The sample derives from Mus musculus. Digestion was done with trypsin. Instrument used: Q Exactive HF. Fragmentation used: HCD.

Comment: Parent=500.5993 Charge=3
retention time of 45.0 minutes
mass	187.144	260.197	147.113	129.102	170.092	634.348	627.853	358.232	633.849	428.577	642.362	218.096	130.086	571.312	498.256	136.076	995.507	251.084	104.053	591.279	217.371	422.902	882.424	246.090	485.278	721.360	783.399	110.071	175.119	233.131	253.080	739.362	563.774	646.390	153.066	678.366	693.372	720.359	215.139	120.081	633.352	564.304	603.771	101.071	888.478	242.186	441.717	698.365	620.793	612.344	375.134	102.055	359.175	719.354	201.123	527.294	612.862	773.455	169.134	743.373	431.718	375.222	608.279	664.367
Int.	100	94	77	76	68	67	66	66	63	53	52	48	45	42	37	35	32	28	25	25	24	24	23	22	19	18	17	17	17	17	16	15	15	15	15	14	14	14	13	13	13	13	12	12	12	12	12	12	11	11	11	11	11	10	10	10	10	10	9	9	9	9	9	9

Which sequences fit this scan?
NMLIRTHMQDLK (almost certain, 99%)

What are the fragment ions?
[(260.20, "y2+"), (147.11, "y1+"), (129.10, "y1-H2O+"), (627.85, "y10++"), (218.10, "a2+"), (130.09, "y1-NH3+"), (571.31, "y9++"), (104.05, "imm M"), (246.09, "b2+"), (110.07, "imm H"), (693.37, "y11++"), (101.07, "imm Q"), (242.19, "y2-H2O+"), (620.79, "b10++"), (375.13, "internal-MQD"), (359.18, "b3+"), (375.22, "y3+")]

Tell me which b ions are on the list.
b2, b3 and b10.

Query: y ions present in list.
y1, y2, y3, y9, y10 and y11.

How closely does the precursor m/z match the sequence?
The m/z calculates to 500.5989, so the error is +0.8 ppm.

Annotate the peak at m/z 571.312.
m/z 571.312 is assigned as y9++, that is, the last 9 residues (IRTHMQDLK), charge 2+.